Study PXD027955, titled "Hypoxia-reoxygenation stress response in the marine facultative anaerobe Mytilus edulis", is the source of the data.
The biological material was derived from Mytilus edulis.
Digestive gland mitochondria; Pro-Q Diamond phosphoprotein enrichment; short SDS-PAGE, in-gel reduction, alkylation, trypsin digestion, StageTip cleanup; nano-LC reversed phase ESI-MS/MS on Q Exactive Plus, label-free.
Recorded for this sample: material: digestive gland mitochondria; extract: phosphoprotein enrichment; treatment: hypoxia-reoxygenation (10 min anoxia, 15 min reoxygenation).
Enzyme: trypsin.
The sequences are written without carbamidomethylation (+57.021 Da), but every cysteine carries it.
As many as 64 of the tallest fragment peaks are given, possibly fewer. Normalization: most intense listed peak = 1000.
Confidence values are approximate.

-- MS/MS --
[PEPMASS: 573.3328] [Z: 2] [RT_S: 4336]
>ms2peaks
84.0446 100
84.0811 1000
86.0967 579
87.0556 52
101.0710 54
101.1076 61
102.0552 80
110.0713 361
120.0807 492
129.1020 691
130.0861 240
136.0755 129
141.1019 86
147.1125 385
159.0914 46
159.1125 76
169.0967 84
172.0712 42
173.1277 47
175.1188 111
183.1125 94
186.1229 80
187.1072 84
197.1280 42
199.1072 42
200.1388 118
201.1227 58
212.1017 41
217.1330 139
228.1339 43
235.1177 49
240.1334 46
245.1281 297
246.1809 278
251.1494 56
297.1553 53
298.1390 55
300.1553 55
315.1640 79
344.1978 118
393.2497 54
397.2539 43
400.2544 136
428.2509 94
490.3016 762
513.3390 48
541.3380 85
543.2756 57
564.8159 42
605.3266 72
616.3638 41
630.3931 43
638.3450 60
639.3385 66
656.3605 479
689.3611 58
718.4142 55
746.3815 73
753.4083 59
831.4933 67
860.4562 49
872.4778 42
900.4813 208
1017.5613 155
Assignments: immonium E-H2O (84.0446), immonium K-NH3 (84.0811), immonium L/I (86.0967), a1+ (101.1076), immonium E (102.0552), immonium F (120.0807), y1-H2O+ (129.1020), y1-NH3+ (130.0861), y1+ (147.1125), b2-NH3+ (169.0967), b2+ (186.1229), internal-PF-CO (217.1330), internal-PF (245.1281), y2+ (246.1809), b3-H2O+ (297.1553), b3-NH3+ (298.1390), internal-GEI (300.1553), b3+ (315.1640), internal-PFV (344.1978), y3+ (393.2497), a4+ (400.2544), b4+ (428.2509), y4+ (490.3016), a5+ (513.3390), b5+ (541.3380), prec-NH3++ (564.8159), y5+ (605.3266), b6-H2O+ (638.3450), b6-NH3+ (639.3385), b6+ (656.3605), y6+ (718.4142), b7+ (753.4083), y7+ (831.4933), b8+ (900.4813), y9+ (1017.5613)
Candidate: KGEIIDPFVK
P(correct): 0.99
Modified residues: none
Calculated monoisotopic mass: 1144.6492 Da
Bonds covered: 9 of 9
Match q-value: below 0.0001
Observed mass: 1144.651 Da